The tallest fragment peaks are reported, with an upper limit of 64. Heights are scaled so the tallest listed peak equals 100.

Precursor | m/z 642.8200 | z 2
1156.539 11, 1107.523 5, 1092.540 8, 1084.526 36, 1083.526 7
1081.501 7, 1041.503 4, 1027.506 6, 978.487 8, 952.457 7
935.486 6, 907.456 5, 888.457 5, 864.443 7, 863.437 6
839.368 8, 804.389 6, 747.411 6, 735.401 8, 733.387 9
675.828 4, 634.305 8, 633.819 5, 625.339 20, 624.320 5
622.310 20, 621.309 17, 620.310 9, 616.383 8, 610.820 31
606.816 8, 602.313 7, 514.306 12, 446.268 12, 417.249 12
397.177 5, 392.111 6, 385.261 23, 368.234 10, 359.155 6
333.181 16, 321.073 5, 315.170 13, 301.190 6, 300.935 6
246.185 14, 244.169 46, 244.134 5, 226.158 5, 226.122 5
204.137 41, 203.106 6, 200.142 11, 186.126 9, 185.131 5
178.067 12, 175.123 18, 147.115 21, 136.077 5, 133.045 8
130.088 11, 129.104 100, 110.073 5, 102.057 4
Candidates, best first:
- KDDYM[Oxidation]GIIEGK, very high
PTMs: oxidation on M5 | Formula: C55H89N13O20S | Theoretical neutral mass: 1283.6068 Da | Cleavages seen: 6 of 10 | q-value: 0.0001 | Neutral mass: 1283.625 Da | Order not fixed by the main ion series: D3-I7
Ion assignments:
1156.539 11 [y10], 1107.523 5 [?], 1092.540 8 [y10-CH4SO], 1084.526 36 [?], 1083.526 7 [?]
1081.501 7 [b9], 1041.503 4 [y9], 1027.506 6 [?], 978.487 8 [?], 952.457 7 [b8]
935.486 6 [?], 907.456 5 [?], 888.457 5 [b8-CH4SO], 864.443 7 [?], 863.437 6 [?]
839.368 8 [b7], 804.389 6 [?], 747.411 6 [?], 735.401 8 [?], 733.387 9 [?]
675.828 4 [?], 634.305 8 [p-NH3(2+)], 633.819 5 [p-H2O(2+)], 625.339 20 [?], 624.320 5 [?]
622.310 20 [?], 621.309 17 [?], 620.310 9 [?], 616.383 8 [?], 610.820 31 [p-CH4SO(2+)]
606.816 8 [?], 602.313 7 [?], 514.306 12 [?], 446.268 12 [y4], 417.249 12 [?]
397.177 5 [?], 392.111 6 [?], 385.261 23 [?], 368.234 10 [?], 359.155 6 [?]
333.181 16 [y3], 321.073 5 [?], 315.170 13 [y3-H2O], 301.190 6 [?], 300.935 6 [?]
246.185 14 [?], 244.169 46 [?], 244.134 5 [b2], 226.158 5 [?], 226.122 5 [b2-H2O]
204.137 41 [y2], 203.106 6 [?], 200.142 11 [?], 186.126 9 [y2-H2O], 185.131 5 [?]
178.067 12 [?], 175.123 18 [?], 147.115 21 [y1], 136.077 5 [imm Y], 133.045 8 [?]
130.088 11 [y1-NH3], 129.104 100 [y1-H2O], 110.073 5 [?], 102.057 4 [imm E]
Apparently also in the isolation window: C[Carbamidomethyl]C[Carbamidomethyl]AADDKEAC[Carbamidomethyl]FAVEGPK/3 at m/z 643.28, with y2 244.17, y3 301.19, b2 321.07, b3 392.11, y7 747.41, y9 978.49, y10 1107.52

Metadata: Recorded for this sample: material: bacterial cells; medium: meat simulation medium; time: exponential growth phase. The sample was digested using trypsin. Acquired on Q Exactive HF-X with HCD.